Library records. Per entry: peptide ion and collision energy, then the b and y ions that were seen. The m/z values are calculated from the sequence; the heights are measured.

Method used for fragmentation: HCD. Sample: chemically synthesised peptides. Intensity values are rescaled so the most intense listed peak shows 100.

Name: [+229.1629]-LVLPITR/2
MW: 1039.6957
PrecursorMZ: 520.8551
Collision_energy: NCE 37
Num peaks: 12
175.12 60 y1
276.17 6 y2
343.25 38 b1
389.25 1 y3
442.32 47 b2
486.30 21 y4
555.41 100 b3
599.39 16 y5
652.46 7 b4
698.46 26 y6
765.54 18 b5
866.59 8 b6

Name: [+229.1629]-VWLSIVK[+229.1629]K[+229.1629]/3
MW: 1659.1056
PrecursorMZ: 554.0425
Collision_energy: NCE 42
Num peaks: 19
329.24 90 b1
367.27 5 y2^2+
376.28 100 y1
416.80 14 y3^2+
473.35 14 y4^2+
515.32 43 b2
516.86 44 y5^2+
573.40 48 y6^2+
628.40 28 b3
642.93 9 b7^2+
666.44 69 y7^2+
715.43 30 b4
733.53 18 y2
828.52 12 b5
832.60 16 y3
927.59 7 b6
945.69 11 y4
1032.72 16 y5
1145.80 8 y6

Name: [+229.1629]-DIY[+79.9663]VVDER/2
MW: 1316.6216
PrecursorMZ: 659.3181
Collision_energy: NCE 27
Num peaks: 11
175.12 11 y1
304.16 100 y2
345.20 6 b1
419.19 4 y3
458.28 2 b2
701.31 2 b3
800.38 3 b4
899.45 5 b5
973.44 2 y7
1014.47 41 b6
1143.52 4 b7

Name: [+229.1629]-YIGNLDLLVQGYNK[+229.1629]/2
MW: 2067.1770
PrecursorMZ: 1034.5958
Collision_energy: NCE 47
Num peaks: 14
376.28 21 y1
393.23 100 b1
490.32 12 y2
506.32 21 b2
563.34 15 b3
653.38 4 y3
677.38 19 b4
710.40 6 y4
790.47 4 b5
838.46 2 y5
905.49 32 b6
937.53 2 y6
1018.58 5 b7
1131.66 2 b8

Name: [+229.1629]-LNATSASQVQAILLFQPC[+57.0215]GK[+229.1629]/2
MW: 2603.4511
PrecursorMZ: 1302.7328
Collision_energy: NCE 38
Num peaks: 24
343.25 15 b1
376.28 10 y1
433.30 12 y2
457.30 18 b2
528.33 13 b3
593.33 6 y3
629.38 13 b4
690.38 100 y4
716.41 15 b5
787.45 17 b6
818.44 12 y5
874.48 14 b7
965.51 17 y6
1002.54 22 b8
1078.59 14 y7
1101.61 19 b9
1191.68 12 y8
1229.67 15 b10
1300.71 18 b11
1304.76 6 y9
1375.80 5 y10
1413.79 14 b12
1503.86 3 y11
1526.87 7 b13

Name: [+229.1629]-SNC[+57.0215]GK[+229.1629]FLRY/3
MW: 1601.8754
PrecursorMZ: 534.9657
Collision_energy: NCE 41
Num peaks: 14
182.08 6 y1
317.20 14 b1
338.18 6 y2
431.25 17 b2
451.27 7 y3
503.28 100 b5^2+
506.81 6 y6^2+
576.82 44 b6^2+
586.83 5 y7^2+
591.28 7 b3
598.33 9 y4
633.36 30 b7^2+
643.85 24 y8^2+
648.30 14 b4

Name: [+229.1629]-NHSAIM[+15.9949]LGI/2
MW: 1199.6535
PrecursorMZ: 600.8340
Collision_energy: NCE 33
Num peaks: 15
132.10 1 y1
189.12 3 y2
302.21 3 y3
320.17 23 b4^2+
344.21 1 b1
376.72 36 b5^2+
449.24 3 y4
450.23 100 b6^2+
481.27 5 b2
506.78 9 b7^2+
535.29 9 b8^2+
568.30 4 b3
639.34 12 b4
752.43 11 b5
899.46 5 b6

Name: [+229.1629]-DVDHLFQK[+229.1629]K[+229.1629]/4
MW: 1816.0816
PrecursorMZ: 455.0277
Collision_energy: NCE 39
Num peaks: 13
345.20 13 b1
348.68 32 b4^2+
367.27 8 y2^2+
376.28 12 y1
405.22 2 b5^2+
420.27 2 y6^3+
431.30 27 y3^2+
444.27 9 b2
504.83 87 y4^2+
559.29 100 b3
561.38 30 y5^2+
629.91 1 y6^2+
696.35 17 b4

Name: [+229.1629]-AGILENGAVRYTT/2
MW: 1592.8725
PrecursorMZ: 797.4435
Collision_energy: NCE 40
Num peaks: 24
120.07 4 y1
221.11 7 y2
301.21 56 b1
358.23 100 b2
384.18 1 y3
471.31 93 b3
540.28 9 y4
584.40 53 b4
605.86 13 b10^2+
639.35 5 y5
687.39 2 b11^2+
710.38 5 y6
713.44 40 b5
737.91 2 b12^2+
767.40 24 y7
827.48 14 b6
881.45 17 y8
884.50 27 b7
955.54 24 b8
1010.49 6 y9
1054.61 9 b9
1123.57 9 y10
1236.66 2 y11
1293.68 9 y12

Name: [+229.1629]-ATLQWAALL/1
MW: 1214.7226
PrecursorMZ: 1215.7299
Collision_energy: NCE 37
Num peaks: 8
301.21 34 b1
402.26 67 b2
515.34 56 b3
643.40 100 b4
829.48 27 b5
900.51 27 b6
971.55 12 b7
1084.64 1 b8

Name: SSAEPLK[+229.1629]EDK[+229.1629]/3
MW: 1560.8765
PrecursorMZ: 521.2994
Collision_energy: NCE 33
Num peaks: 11
175.07 3 b2
246.11 3 b3
375.15 4 b4
376.28 10 y1
489.31 14 y4^2+
491.30 5 y2
545.85 7 y5^2+
594.37 100 y6^2+
620.35 8 y3
658.89 10 y7^2+
694.41 10 y8^2+

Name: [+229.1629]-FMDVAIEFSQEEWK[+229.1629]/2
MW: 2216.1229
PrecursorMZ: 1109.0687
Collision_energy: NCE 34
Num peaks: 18
376.28 45 y1
377.24 25 b1
508.28 15 b2
562.36 43 y2
623.31 100 b3
691.40 19 y3
722.37 34 b4
793.41 47 b5
820.44 7 y4
906.50 28 b6
948.50 7 y5
1035.54 48 b7
1182.61 27 b8
1269.64 6 b9
1311.64 21 y8
1424.73 8 y9
1495.76 10 y10
1594.83 13 y11

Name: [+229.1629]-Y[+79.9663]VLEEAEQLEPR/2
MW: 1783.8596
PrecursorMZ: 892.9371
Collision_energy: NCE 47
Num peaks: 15
175.12 49 y1
272.17 100 y2
401.21 2 y3
473.20 53 b1
514.30 4 y4
572.27 28 b2
642.36 7 y5
685.35 27 b3
814.39 25 b4
842.44 6 y7
943.44 17 b5
971.48 4 y8
1014.47 8 b6
1143.52 4 b7
1213.61 3 y10

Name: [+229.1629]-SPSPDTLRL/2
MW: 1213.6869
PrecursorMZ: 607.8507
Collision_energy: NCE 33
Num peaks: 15
132.10 1 y1
288.20 5 y2
317.20 78 b1
401.29 3 y3
449.75 2 y8^2+
501.29 21 b3
502.33 100 y4
542.30 43 b8^2+
598.34 2 b4
617.36 1 y5
713.37 81 b5
801.45 3 y7
814.41 19 b6
898.50 49 y8
927.50 8 b7